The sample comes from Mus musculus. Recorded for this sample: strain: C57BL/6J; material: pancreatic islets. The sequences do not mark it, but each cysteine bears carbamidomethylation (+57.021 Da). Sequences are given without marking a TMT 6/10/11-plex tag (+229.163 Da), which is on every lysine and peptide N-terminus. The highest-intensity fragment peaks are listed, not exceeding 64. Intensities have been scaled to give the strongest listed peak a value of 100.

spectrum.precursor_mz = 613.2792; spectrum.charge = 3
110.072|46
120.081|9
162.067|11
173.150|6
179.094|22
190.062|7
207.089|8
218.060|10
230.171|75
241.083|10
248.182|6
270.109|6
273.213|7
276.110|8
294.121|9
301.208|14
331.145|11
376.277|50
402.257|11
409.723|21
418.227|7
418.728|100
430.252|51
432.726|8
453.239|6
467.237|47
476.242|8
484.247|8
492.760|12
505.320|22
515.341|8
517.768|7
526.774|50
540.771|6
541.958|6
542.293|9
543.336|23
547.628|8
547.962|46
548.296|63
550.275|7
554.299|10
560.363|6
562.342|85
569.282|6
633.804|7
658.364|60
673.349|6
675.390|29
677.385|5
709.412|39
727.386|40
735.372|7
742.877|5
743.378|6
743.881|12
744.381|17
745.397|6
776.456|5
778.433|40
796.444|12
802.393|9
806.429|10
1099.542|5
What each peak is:
ion	m/z
y1 +K	376.277
y2 +E	505.320
y3 +G	562.342
y4 +F	709.412
b1 +A	301.208
b2 +E	430.252
b3 +I	543.336
b4 +D	658.364
y5-H3PO4	778.433
b5-H3PO4	727.386
b6-H3PO4^2	432.726
a1	273.213
a2	402.257
a3	515.341
Imm-H	110.072
Imm-F	120.081
intact tag	230.171
Interpretation: AEIDS(+79.97)HS(+79.97)FGEK 99%
Modified residues: phosphorylation on S5 and phosphorylation on S7
Theoretical neutral mass: 1836.8102 Da
Intensity explained: 46%
Bonds covered: 8 of 10
Protein's organism: Mus musculus